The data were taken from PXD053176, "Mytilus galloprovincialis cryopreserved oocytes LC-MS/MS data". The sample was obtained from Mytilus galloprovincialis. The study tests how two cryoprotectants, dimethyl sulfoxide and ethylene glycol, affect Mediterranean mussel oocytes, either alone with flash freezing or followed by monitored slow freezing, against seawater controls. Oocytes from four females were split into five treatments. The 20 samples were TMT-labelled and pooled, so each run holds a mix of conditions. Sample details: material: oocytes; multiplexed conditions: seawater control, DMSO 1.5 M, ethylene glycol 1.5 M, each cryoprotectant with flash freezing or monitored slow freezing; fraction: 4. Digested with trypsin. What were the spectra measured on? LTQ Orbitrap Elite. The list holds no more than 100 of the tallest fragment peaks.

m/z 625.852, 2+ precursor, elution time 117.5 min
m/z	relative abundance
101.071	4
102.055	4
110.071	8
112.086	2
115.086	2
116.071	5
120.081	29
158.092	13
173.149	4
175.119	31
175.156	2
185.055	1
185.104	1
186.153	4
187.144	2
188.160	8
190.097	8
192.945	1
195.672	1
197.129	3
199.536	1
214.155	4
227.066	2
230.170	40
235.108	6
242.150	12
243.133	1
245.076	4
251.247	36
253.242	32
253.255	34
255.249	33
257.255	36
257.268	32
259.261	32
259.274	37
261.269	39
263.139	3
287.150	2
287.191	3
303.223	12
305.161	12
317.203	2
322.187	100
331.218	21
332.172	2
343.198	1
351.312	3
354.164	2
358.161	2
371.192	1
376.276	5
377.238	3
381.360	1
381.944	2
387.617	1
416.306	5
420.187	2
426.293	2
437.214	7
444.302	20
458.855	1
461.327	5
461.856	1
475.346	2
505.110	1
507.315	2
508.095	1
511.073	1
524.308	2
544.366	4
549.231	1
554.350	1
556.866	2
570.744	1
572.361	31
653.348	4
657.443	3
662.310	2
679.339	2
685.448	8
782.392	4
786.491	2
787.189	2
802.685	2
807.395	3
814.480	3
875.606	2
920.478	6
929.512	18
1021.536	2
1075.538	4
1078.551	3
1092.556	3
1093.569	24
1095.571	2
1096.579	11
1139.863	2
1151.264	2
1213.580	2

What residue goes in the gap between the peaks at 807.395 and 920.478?
The gap comes to 113.083. The residue that fits is leucine or isoleucine (L/I), residue mass 113.084.

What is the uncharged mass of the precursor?
Take the m/z, subtract 1.00728, multiply what remains by 2, and you get 1249.689 Da.

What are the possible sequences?
1. (tmt)-TLQLEDFR | 0.99

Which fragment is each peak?
322.187,y2
230.170,tag ion
572.361,b3
175.119,y1
120.081,immonium F
331.218,b1
444.302,b2
929.512,b6
158.092,y1-NH3
303.223,a1
305.161,y2-NH3
685.448,b4
437.214,y3
920.478,y7
416.306,a2
102.055,immonium E
544.366,a3
101.071,immonium Q
814.480,b5
807.395,y6
112.086,immonium R-NH3
420.187,y3-NH3
786.491,a5
358.161,internal-LED
426.293,b2-H2O
662.310,y5-NH3
679.339,y5
371.192,internal-QLE
554.350,b3-H2O
549.231,y4-NH3

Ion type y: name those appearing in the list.
y1, y2, y3, y5, y6 and y7.

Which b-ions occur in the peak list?
b1, b2, b3, b4, b5 and b6.

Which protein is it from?
Uncharacterized protein (MGAL_10B076943, A0A8B6DNQ8), residues 127 to 134.

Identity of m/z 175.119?
The signal at m/z 175.119 is annotated y1: the last residue (R), charge 1+.